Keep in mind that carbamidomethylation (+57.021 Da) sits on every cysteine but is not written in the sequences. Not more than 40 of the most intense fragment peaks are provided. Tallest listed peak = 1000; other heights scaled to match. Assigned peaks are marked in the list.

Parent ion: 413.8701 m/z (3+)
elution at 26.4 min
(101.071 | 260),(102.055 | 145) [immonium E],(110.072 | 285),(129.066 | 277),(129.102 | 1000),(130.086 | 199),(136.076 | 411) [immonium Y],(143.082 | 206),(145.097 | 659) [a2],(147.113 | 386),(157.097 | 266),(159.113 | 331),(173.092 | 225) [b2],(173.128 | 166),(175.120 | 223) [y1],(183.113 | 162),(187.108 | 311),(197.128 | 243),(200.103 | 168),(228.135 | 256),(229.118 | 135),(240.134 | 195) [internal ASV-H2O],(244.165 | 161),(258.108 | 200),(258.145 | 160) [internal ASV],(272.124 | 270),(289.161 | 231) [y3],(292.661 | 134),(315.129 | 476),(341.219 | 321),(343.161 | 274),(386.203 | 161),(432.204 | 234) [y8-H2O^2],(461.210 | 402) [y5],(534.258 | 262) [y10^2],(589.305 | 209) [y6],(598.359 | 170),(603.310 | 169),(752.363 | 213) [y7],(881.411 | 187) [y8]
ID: TASVEYKGDGGR [0.99]
Modifications: none
Formula: C51H82N16O20
Theoretical neutral mass: 1238.5891 Da
Matched intensity: 35%
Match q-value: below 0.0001
From protein: Sphingomyelin phosphodiesterase 3 (Smpd3, Q9JJY3)
Species: Mus musculus
Observed mass: 1238.588 Da
Order not shown by the fragments: T1-A2, S3-V4, G8-D9

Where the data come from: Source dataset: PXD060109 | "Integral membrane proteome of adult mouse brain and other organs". The material is from Mus musculus. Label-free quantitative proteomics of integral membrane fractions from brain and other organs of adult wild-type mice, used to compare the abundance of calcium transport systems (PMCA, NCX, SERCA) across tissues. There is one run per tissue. Digestion of the proteins employed trypsin.